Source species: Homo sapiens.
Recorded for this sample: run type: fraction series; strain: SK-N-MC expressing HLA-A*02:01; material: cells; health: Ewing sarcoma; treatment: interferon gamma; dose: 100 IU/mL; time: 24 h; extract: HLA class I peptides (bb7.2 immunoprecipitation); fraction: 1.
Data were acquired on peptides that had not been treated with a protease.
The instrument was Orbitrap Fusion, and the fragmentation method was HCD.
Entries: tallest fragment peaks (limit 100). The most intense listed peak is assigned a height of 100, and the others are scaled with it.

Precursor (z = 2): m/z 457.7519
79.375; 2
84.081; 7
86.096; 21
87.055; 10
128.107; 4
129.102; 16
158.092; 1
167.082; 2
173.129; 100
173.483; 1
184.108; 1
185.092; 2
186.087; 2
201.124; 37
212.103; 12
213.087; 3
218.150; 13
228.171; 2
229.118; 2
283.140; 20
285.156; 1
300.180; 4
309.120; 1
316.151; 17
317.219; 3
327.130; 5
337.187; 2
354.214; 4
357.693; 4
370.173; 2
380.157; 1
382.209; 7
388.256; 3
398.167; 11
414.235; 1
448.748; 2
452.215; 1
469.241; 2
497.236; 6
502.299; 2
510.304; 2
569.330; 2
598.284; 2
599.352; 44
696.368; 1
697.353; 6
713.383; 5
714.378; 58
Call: SLDPNAVKA (near certain, 99%)
Modifications: none; Intensity explained: 89%; Bond coverage: 7 of 8; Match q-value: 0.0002; Source protein: Sister chromatid cohesion protein PDS5 homolog A (PDS5A, Q29RF7); Precursor neutral mass: 913.489 Da
Peaks accounted for: 84.081 (Imm-K-NH3), 86.096 (Imm-L/I), 87.055 (Imm-N), 158.092 (NA-CO internal), 173.129 (a2), 184.108 (PN-CO internal), 185.092 (DP-CO internal), 186.087 (NA internal), 201.124 (b2), 212.103 (PN internal), 213.087 (DP internal), 218.150 (y2), 228.171 (VK internal), 229.118 (LD internal), 283.140 (PNA internal), 285.156 (NAV internal), 300.180 (y6++), 316.151 (b3), 317.219 (y3), 327.130 (DPN internal), 357.693 (y7++), 382.209 (PNAV internal), 388.256 (y4), 398.167 (DPNA internal), 414.235 (y8++), 448.748 (p-H2O++), 502.299 (y5), 510.304 (PNAVK internal), 598.284 (b6), 599.352 (y6), 696.368 (y7-H2O), 697.353 (b7), 714.378 (y7)